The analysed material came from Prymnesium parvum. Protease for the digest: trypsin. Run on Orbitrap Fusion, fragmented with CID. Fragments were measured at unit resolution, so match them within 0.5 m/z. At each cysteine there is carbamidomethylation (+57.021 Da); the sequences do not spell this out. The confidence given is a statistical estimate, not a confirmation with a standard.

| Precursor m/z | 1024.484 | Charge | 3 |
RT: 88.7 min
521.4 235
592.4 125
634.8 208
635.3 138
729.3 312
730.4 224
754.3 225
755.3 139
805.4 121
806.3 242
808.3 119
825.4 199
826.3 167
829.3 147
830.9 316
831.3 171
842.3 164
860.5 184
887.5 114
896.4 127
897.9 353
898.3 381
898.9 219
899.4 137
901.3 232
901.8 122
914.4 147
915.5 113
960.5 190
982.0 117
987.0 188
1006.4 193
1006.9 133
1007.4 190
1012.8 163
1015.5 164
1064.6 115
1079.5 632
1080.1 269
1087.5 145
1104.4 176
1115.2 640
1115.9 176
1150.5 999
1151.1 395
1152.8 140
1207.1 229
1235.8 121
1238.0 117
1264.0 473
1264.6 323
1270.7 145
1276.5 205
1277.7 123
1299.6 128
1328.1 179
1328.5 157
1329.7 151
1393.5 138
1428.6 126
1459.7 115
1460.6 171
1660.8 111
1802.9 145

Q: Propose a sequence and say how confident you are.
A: QSGGSGAGGLAAGQQAISGGQQVMLMHAGMGTR
Reliability: 99%

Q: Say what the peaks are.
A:
- 521.4: y5
- 592.4: y6
- 729.3: y7
- 754.3: b10-H2O
- 805.4: y24 3+
- 825.4: b11-H2O
- 830.9: y16 2+
- 842.3: y8-H2O
- 860.5: y8
- 887.5: y17 2+
- 896.4: b12-H2O
- 914.4: b12
- 982.0: y32 3+
- 987.0: y19 2+
- 1079.5: y21 2+
- 1087.5: y10-NH3
- 1104.4: y10
- 1115.2: y22 2+
- 1150.5: y23 2+
- 1207.1: y24 2+
- 1235.8: y25 2+
- 1264.0: y26 2+
- 1276.5: b28 2+
- 1299.6: y27 2+
- 1328.1: y28 2+
- 1428.6: y31 2+
- 1459.7: y13
- 1660.8: y16

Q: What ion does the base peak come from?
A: m/z 1150.5 represents y23 2+, namely the last 23 residues (AAGQQAISGGQQVMLMHAGMGTR), charge 2+.